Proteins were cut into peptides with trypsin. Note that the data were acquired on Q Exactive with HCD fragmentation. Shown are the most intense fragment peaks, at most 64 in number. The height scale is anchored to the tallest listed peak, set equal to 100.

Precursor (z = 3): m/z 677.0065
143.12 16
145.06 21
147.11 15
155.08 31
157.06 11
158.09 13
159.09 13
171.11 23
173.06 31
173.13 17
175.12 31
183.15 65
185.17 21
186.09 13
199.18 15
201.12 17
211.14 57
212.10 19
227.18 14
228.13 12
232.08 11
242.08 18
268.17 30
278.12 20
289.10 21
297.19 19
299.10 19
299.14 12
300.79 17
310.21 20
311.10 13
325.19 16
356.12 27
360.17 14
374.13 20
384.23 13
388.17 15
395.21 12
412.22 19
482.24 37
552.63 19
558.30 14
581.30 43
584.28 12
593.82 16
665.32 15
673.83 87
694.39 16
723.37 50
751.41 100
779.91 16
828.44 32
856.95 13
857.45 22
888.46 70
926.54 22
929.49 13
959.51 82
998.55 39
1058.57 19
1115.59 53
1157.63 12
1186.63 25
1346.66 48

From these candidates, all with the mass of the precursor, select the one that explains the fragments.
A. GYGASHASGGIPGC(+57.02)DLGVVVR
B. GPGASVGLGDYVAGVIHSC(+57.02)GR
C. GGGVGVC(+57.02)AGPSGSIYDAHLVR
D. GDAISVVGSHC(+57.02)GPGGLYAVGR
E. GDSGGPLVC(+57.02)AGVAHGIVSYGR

GDSGGPLVC(+57.02)AGVAHGIVSYGR, labeled E. The number of matched b and y ions is 2 for A, 3 for B, 2 for C, 2 for D and 21 for E.

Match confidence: probable, 90%
Interpreted peaks:
m/z 175.12: y1 +R
m/z 395.21: y3 +YG
m/z 482.24: y4 +S
m/z 581.30: y5 +V
m/z 694.39: y6 +I
m/z 751.41: y7 +G
m/z 888.46: y8 +H
m/z 959.51: y9 +A
m/z 1058.57: y10 +V
m/z 1115.59: y11 +G
m/z 558.30: y11^2
m/z 1186.63: y12 +A
m/z 593.82: y12^2
m/z 1346.66: y13 +C(+57.02)
m/z 673.83: y13^2
m/z 723.37: y14^2 +V
m/z 779.91: y15^2 +L
m/z 828.44: y16^2 +P
m/z 856.95: y17^2 +G
m/z 173.06: b2 +GD
m/z 374.13: b5 +SGG
m/z 158.09: y1-NH3
m/z 242.08: b3-H2O
m/z 299.10: b4-H2O
m/z 356.12: b5-H2O
m/z 665.32: b8-H2O
m/z 145.06: a2
m/z 143.12: VA-CO internal
m/z 155.08: GP internal
m/z 171.11: VA internal
m/z 183.15: PL-CO internal
m/z 211.14: PL internal
m/z 212.10: GGP internal
m/z 228.13: AGV internal
m/z 232.08: C(+57.02)A internal
m/z 268.17: GPL internal
m/z 289.10: C(+57.02)AG internal
m/z 299.14: SGGP internal
m/z 310.21: PLV internal
m/z 325.19: GGPL internal
m/z 388.17: VC(+57.02)AG internal
m/z 857.45: y17^2 M+1